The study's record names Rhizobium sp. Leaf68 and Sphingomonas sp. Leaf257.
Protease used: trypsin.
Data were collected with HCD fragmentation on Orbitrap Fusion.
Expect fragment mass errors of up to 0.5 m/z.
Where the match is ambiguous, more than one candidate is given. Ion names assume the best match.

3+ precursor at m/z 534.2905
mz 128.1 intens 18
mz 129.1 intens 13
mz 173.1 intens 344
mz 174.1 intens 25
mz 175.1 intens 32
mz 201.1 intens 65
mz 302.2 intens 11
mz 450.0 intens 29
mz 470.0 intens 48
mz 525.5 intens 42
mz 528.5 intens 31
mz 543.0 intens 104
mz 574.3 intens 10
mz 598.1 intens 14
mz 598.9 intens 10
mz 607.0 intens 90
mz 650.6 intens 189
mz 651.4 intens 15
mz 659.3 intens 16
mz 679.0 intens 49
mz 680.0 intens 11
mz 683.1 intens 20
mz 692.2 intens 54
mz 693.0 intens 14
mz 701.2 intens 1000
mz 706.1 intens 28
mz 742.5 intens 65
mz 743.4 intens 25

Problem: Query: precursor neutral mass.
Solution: 1599.850 Da, calculated as (m/z − 1.00728) × 3.

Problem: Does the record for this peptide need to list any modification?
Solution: No modification to report.

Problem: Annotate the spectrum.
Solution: 701.2 [y12^2], 173.1 [a2], 650.6 [y11^2], 543.0 [y9^2], 607.0 [y10^2], 742.5 [y7], 201.1 [b2], 470.0 [b8-H2O^2], 175.1 [y1], 528.5 [prec-H2O^3], 450.0 [y8^2], 743.4 [y7 13C]

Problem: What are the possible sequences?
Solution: SITSQWRPATQAVR (confidence 99%)

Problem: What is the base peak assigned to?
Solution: m/z: 701.2 | Ion: y12^2 | Description: the last 12 residues (TSQWRPATQAVR), charge 2+

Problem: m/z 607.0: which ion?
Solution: It is y10^2 at m/z 607.0: the last 10 residues (QWRPATQAVR), charge 2+.

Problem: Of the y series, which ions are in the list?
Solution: y1, y7, y8, y9, y10, y11 and y12.